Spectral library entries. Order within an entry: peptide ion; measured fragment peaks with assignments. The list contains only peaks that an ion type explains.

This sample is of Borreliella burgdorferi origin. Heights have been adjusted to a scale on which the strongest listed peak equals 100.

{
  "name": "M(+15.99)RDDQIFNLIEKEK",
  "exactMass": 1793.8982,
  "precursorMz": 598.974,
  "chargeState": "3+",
  "moz": [120.081,129.102,130.086,147.113,200.139,215.139,228.134,243.134,258.145,262.119,276.156,331.632,357.177,375.203,404.251,470.200,500.272,510.790,515.283,533.294,534.199,646.378,662.257,711.343,747.347,759.463,775.341,856.477,873.505,922.411,972.455,1003.549,1020.574,1036.453,1149.537],
  "rel_int": [57,34,5,9,6,6,6,8,8,13,5,8,6,6,16,6,6,5,8,25,20,34,100,11,19,22,66,12,35,14,7,13,29,17,6],
  "annotation": ["immonium F","y1-H2O+","y1-NH3+","y1+","int. NL-CO","int. IE-CO","int. NL","int. IE","y2-H2O+","int. FN","y2+","b5++","int. DQI","int. IFN","y3+","b4-CH4SO+","int. IEKE","y8++","y4-H2O+","y4+","b4+","y5+","b5+","b6-CH4SO+","a6+","y6+","b6+","y7-NH3+","y7+","b7+","b8-CH4SO+","y8-NH3+","y8+","b8+","b9+"]
}
Posterior probability: 0.99

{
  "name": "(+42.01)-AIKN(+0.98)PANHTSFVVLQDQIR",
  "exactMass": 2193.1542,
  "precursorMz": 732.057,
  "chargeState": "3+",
  "moz": [110.071,120.081,175.119,239.114,242.187,252.110,283.141,288.203,416.262,420.200,445.235,495.760,521.250,531.289,642.322,659.348,662.346,712.888,713.390,772.433,853.952,854.451,862.959,863.461,871.501,911.474,920.482,970.570,975.518,1117.638,1204.669,1305.717,1424.758,1442.775,1556.816],
  "rel_int": [50,15,23,6,15,8,11,6,42,9,6,7,7,20,10,47,6,7,9,82,10,20,16,28,95,16,13,58,7,47,100,63,6,14,10],
  "annotation": ["immonium H","immonium F","y1+","int. HT","int. IK","int. NH","int. PAN","y2+","y3+","int. PANH","b8++","b9++","int. PANHT","y4+","y5-NH3+","y5+","b12++","y12-H2O++","y12-H2O++ iso1","y6+","y15-H2O++","y15-H2O++ iso1","y15++","y15++ iso1","y7+","y16-H2O++","y16++","y8+","y17-H2O++","y9+","y10+","y11+","y12-H2O+","y12+","y13+"]
}
Posterior probability: 0.95
Alternative assignments: (+42.01)-AIKNPAN(+0.98)HTSFVVLQDQIR [0.05]

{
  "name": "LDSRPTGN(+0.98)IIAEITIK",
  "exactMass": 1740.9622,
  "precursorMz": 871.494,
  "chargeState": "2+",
  "moz": [129.104,130.087,147.114,201.125,229.121,256.132,260.199,316.156,361.248,474.333,937.477,955.493,1068.581],
  "rel_int": [49,27,68,100,16,34,29,28,53,46,17,98,68],
  "annotation": ["y1-H2O+","y1-NH3+","y1+","a2+","b2+","int. PTG","y2+","b3+","y3+","y4+","b9-H2O+","b9+","b10+"]
}
Posterior probability: 0.99